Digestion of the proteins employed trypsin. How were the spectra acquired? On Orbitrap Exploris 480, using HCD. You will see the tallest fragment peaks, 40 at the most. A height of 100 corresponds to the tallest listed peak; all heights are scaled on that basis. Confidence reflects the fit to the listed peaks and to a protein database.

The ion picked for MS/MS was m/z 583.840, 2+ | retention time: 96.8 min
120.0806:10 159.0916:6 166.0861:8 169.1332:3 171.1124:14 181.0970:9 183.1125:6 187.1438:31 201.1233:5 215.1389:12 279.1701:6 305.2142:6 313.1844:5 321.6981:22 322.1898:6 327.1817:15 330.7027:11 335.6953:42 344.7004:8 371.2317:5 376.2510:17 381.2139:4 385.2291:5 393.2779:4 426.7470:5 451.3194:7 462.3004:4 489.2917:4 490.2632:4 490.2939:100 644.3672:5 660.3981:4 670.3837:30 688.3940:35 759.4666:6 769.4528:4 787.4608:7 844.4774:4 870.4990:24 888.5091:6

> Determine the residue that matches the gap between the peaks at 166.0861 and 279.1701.
With a residue mass of 113.0841, leucine or isoleucine (L/I) matches the gap of 113.0840.

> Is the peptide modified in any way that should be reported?
Yes (a TMTpro tag on the N-terminus).

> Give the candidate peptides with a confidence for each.
(tmtpro)-ANPTVTLF
Probability correct: 99%

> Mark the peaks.
  120.0806 immonium F
  166.0861 y1
  183.1125 int(TV-18)
  187.1438 int(TL-28)
  201.1233 int(TV)
  215.1389 int(TL)
  279.1701 y2
  305.2142 cleaved tag
  376.2510 b1
  462.3004 a2
  490.2939 b2
  660.3981 a4
  670.3837 b4-18
  688.3940 b4
  759.4666 a5
  769.4528 b5-18
  787.4608 b5
  870.4990 b6-18
  888.5091 b6